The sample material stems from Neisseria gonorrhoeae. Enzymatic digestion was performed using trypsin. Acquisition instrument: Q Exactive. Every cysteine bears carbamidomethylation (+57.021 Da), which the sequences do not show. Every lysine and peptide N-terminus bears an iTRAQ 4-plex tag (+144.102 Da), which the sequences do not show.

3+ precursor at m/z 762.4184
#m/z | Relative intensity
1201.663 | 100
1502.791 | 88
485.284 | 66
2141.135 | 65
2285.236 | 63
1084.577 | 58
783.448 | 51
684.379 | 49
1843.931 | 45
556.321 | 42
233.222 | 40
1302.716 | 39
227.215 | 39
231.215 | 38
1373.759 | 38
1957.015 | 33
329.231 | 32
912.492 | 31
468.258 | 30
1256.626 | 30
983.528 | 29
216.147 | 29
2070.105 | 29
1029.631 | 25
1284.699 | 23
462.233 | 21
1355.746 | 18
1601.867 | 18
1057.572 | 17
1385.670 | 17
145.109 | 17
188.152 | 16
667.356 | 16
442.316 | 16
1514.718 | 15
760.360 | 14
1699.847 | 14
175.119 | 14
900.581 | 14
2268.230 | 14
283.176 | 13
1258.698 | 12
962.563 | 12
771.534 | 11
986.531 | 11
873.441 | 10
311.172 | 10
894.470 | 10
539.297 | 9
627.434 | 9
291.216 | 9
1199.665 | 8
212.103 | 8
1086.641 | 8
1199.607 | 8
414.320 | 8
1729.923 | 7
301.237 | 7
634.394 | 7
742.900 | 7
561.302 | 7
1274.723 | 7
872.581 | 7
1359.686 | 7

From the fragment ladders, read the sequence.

The neutral mass is 2284.233 Da for the 3+ precursor at m/z 762.4184.

y series, read from the C-terminus, starting from water plus a proton (19.018):
y1 175.119: +156.101 = R
y(n) 485.284: +310.165 = an unread stretch
y(n) 556.321: +71.037 = A
y(n) 684.379: +128.058 = Q
y(n) 783.448: +99.069 = V
y(n) 912.492: +129.044 = E
y(n) 983.528: +71.036 = A
y(n) 1084.577: +101.049 = T
y(n) 1199.607: +115.030 = D
y(n) 1256.626: +57.019 = G
y(n) 1385.670: +129.044 = E
y(n) 1514.718: +129.048 = E
y(n) 1843.931: +329.213 = a gap that could be G + K(+144.10)
y(n) 1957.015: +113.084 = L/I
y(n) 2070.105: +113.090 = L/I
From: last y ion; to: whole peptide (MH+); difference: 215.14 = A with the terminal +144.10

The b-ion series, read from the N-terminus, with a start of 1.007 (one proton):
b1 216.147: +215.140 = A with the terminal +144.10
b2 329.231: +113.084 = L/I
b3 442.316: +113.085 = L/I
b5 771.534: +329.218 = a gap that could be G + K(+144.10)
b6 900.581: +129.047 = E
b(n) 1086.641: +186.060 = a gap that could be W, or A + D, or E + G
b(n) 1201.663: +115.022 = D
b(n) 1302.716: +101.053 = T
b(n) 1373.759: +71.043 = A
b(n) 1502.791: +129.032 = E
b(n) 1601.867: +99.076 = V
b(n) 1729.923: +128.056 = Q

The steps fix ALL[329.218 Da]EEGDTAEVQA[310.165 Da]R, where a mass stands for residues that they leave open. I and L are not distinguished.

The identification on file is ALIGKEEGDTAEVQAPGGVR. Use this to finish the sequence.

329.218 Da is GK(+144.10), whose residues add up to 329.218.
310.165 Da is PGGV, whose residues add up to 310.164.
Total: 2284.227 Da calculated, 2284.233 Da from the precursor.

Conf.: confident
Fragment annotation: b9 at 1201.663, b12 at 1502.791, y5 at 485.284, precursor at 2285.236, y11 at 1084.577, y8 at 783.448, y7 at 684.379, y17 at 1843.931, y6 at 556.321, b10 at 1302.716, b11 at 1373.759, y18 at 1957.015, b2 at 329.231, y9 at 912.492, y5-NH3 at 468.258, y13 at 1256.626, y10 at 983.528, b1 at 216.147, y19 at 2070.105, b10-H2O at 1284.699, b11-H2O at 1355.746, b13 at 1601.867, y14 at 1385.670, tag ion at 145.109, a1 at 188.152, y7-NH3 at 667.356, b3 at 442.316, y15 at 1514.718, y1 at 175.119, b6 at 900.581, b5 at 771.534, internal PGGV at 311.172, y6-NH3 at 539.297, internal PGG at 212.103, b8 at 1086.641, y12 at 1199.607, a3 at 414.320, b14 at 1729.923, a2 at 301.237, b12-H2O(2+) at 742.900, a10 at 1274.723, a6 at 872.581